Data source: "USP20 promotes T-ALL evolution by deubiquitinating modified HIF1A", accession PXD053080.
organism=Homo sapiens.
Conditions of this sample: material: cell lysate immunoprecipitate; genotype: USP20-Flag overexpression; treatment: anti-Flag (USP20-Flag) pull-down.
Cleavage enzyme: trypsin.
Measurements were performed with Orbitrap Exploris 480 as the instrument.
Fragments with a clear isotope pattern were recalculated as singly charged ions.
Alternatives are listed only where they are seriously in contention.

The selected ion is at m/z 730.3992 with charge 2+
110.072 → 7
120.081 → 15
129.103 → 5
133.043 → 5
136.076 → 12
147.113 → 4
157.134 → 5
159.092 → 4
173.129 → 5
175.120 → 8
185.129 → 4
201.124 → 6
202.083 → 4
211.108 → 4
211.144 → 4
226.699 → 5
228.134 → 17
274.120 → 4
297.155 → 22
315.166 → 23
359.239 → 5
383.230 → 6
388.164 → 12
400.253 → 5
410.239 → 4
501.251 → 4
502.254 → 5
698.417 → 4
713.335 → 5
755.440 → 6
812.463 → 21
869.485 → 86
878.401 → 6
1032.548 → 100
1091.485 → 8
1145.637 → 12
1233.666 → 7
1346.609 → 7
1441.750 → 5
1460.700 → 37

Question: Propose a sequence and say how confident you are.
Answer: LNSLYGGGPEIAIR [99%]

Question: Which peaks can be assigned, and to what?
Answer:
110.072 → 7 [?]
120.081 → 15 [?]
129.103 → 5 [?]
133.043 → 5 [?]
136.076 → 12 [imm(Y)]
147.113 → 4 [?]
157.134 → 5 [int IA-CO]
159.092 → 4 [?]
173.129 → 5 [int SL-CO]
175.120 → 8 [y1+]
185.129 → 4 [int IA]
201.124 → 6 [int SL]
202.083 → 4 [int NS]
211.108 → 4 [b2-NH3+]
211.144 → 4 [?]
226.699 → 5 [?]
228.134 → 17 [b2+]
274.120 → 4 [?]
297.155 → 22 [b3-H2O+]
315.166 → 23 [b3+]
359.239 → 5 [y3+]
383.230 → 6 [?]
388.164 → 12 [?]
400.253 → 5 [?]
410.239 → 4 [b4-H2O+]
501.251 → 4 [?]
502.254 → 5 [?]
698.417 → 4 [y6+]
713.335 → 5 [?]
755.440 → 6 [y7+]
812.463 → 21 [y8+]
869.485 → 86 [y9+]
878.401 → 6 [?]
1032.548 → 100 [y10+]
1091.485 → 8 [?]
1145.637 → 12 [y11+]
1233.666 → 7 [?]
1346.609 → 7 [?]
1441.750 → 5 [?]
1460.700 → 37 [?]

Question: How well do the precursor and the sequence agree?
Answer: Expected m/z 730.3988; deviation +0.5 ppm.

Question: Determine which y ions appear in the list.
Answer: y1, y3, y6, y7, y8, y9, y10 and y11.

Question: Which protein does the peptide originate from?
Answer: Ubiquitin carboxyl-terminal hydrolase 20 (USP20, Q9Y2K6), residues 876 to 889.